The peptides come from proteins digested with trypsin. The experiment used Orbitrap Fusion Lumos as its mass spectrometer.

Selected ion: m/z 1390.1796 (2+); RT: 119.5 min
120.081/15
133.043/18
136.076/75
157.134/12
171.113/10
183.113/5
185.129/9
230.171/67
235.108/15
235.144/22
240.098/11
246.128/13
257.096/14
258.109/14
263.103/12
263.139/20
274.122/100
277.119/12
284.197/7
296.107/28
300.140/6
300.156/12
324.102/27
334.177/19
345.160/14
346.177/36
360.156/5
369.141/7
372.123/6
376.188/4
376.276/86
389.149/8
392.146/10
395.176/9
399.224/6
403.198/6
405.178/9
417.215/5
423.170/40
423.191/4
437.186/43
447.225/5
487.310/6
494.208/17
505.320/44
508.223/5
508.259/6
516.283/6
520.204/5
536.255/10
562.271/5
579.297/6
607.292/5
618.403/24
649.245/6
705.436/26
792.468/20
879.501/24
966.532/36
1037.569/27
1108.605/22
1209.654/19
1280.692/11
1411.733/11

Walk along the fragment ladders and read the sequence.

Since the precursor at m/z 1390.1796 has charge 2+, its neutral mass is 2778.345 Da.

From a start of water plus a proton (19.018), the y ions read from the C-terminal end:
y1 376.276: +357.258 = K(+229.16)
y2 505.320: +129.044 = E
y3 618.403: +113.083 = L/I
y4 705.436: +87.033 = S
y5 792.468: +87.032 = S
y6 879.501: +87.033 = S
y7 966.532: +87.031 = S
y8 1037.569: +71.037 = A
y9 1108.605: +71.036 = A
y10 1209.654: +101.049 = T
y11 1280.692: +71.038 = A
y12 1411.733: +131.041 = M
Spacing between the final y ion and MH+: 1367.62 = a gap, left open

b ions read from the N-terminal end; the starting point is a proton (1.007):
b2 274.122: +273.115 = a mass that would fit C(+57.02) + L/I, or S + W
b3 437.186: +163.064 = Y
b4 536.255: +99.069 = V
b5 607.292: +71.037 = A

Across the two ladders, b 607.292 to the complement of y 1411.733: 761.33 = a gap, left open

Sequence with mass gaps: [273.115 Da]YVA[761.33 Da]MATAASSSSLEK(tmt). Any L could be I.

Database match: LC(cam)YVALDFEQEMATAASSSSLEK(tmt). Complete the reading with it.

The gap of 273.115 is LC(cam), calculated 273.115.
The gap of 761.33 is LDFEQE, calculated 761.323.
The whole peptide comes to 2778.329 Da, against 2778.345 measured.

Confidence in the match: 0.99
Fragment matches:
immonium F 120.081
immonium C(cam) 133.043
immonium Y 136.076
int. AL-28 157.134
int. VA 171.113
int. AL 185.129
intact tag 230.171
int. DF-28 235.108
int. YV-28 235.144
int. EQ-18 240.098
a2 246.128
int. EQ 258.109
int. DF 263.103
int. YV 263.139
b2 274.122
int. FE 277.119
int. VAL 284.197
int. C(cam)Y-28 296.107
int. ALD 300.156
int. C(cam)Y 324.102
int. YVA 334.177
int. LDF 376.188
y1 376.276
int. QEM 389.149
int. DFE 392.146
int. VALD 399.224
int. FEQ 405.178
int. C(cam)YV 423.170
b3 437.186
int. ALDF 447.225
y2-18 487.310
int. C(cam)YVA 494.208
y2 505.320
a4 508.259
int. DFEQ 520.204
b4 536.255
a5 579.297
b5 607.292
y3 618.403
y4 705.436
y5 792.468
y6 879.501
y7 966.532
y8 1037.569
y9 1108.605
y10 1209.654
y11 1280.692
y12 1411.733